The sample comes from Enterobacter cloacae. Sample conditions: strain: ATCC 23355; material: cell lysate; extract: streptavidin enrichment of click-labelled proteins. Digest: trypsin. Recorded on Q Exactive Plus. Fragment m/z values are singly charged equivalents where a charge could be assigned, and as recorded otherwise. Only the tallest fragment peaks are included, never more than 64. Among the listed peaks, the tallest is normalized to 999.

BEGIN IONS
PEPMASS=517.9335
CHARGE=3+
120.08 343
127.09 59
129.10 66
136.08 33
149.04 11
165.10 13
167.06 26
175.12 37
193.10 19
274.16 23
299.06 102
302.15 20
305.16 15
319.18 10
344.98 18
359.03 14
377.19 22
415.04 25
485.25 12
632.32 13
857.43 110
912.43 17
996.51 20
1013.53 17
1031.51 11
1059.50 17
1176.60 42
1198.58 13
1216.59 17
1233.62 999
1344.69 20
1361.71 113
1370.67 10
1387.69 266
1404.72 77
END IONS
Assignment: not identified
Measured neutral mass: 1550.779 Da